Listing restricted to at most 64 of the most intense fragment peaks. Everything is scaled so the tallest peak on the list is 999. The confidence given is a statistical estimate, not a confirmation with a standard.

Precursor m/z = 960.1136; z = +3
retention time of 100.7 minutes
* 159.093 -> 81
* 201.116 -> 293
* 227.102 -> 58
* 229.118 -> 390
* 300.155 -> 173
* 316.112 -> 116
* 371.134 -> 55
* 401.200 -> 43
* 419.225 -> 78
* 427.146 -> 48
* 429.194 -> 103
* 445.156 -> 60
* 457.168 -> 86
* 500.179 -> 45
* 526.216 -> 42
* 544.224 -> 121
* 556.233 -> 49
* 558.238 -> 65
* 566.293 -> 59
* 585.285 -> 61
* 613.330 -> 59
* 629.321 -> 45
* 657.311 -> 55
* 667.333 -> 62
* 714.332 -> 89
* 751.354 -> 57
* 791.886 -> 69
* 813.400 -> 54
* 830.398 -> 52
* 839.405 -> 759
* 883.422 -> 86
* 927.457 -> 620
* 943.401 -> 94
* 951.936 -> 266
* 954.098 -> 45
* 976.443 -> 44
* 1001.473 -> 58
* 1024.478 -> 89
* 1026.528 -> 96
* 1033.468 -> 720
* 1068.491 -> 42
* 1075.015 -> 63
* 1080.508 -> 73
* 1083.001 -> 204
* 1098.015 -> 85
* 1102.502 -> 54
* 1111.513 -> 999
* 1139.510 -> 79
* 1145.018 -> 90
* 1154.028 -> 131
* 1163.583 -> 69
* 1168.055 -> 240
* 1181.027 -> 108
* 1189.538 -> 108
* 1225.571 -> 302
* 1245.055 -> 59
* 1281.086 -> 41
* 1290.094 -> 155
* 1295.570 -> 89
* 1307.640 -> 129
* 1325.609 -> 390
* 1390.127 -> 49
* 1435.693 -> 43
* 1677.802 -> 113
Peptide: VEAEDVGVYYC(+45.99)AHNLELPYTFGGGTK (fairly high, 90%)
Elemental formula: C129H188N30O41S2
Theoretical neutral mass: 2877.2990 Da
Mass error: +6.9 ppm
Share of listed intensity explained: 35%
Cleavages seen: 11 of 25
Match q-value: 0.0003
Observed mass: 2877.319 Da
Annotated peaks: y9 = 927.457, b2 = 229.118, y24^2 = 1325.609, y22^2 = 1225.571, y21^2 = 1168.055, b3 = 300.155, y23^2 = 1290.094, b5 = 544.224, internal AED = 316.112, b4 = 429.194, y5 = 419.225, y7 = 667.333, y11^2 = 585.285, internal EAED = 445.156, y6 = 566.293, y8 = 830.398, y25^2 = 1390.127, precursor-H2O^3 = 954.098, b17^2 = 976.443, a4 = 401.200, b5-H2O = 526.216, y23-H2O^2 = 1281.086

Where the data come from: Enzymatic digestion was performed using trypsin. Spectra from LTQ Orbitrap Elite.